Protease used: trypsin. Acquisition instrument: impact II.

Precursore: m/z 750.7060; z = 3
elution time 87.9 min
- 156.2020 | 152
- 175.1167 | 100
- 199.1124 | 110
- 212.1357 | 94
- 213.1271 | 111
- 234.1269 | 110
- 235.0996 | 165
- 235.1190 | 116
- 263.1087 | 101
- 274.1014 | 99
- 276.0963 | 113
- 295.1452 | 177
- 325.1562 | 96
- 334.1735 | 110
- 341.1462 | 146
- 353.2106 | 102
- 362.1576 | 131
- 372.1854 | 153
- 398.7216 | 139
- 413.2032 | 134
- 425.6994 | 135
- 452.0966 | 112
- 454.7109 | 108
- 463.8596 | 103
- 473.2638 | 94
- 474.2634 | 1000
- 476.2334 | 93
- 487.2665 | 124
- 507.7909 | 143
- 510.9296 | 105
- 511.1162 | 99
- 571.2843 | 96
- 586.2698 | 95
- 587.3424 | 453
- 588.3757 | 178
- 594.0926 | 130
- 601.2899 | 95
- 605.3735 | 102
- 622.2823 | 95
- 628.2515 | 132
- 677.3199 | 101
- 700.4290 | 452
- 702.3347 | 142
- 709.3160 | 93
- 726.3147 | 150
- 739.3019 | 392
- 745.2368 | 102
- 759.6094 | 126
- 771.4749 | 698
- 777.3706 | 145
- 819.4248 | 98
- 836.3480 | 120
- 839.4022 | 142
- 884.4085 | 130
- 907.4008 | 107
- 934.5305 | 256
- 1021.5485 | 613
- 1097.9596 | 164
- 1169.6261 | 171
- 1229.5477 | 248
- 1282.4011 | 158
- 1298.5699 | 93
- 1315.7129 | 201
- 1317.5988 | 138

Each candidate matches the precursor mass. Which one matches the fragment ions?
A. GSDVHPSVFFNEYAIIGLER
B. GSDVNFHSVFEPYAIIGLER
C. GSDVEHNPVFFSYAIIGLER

Option: C; peptide: GSDVEHNPVFFSYAIIGLER. Matched b and y ions: 6 for A, 6 for B and 11 for C.

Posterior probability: 99%
Peak annotations:
- 474.2634: y_4
- 771.4749: y_7
- 1021.5485: y_9
- 587.3424: y_5
- 700.4290: y_6
- 739.3019: b_7
- 934.5305: y_8
- 1229.5477: b_11
- 1315.7129: y_11
- 341.1462: b_4-H2O
- 836.3480: b_8
- 175.1167: y_1
- 1298.5699: b_12-H2O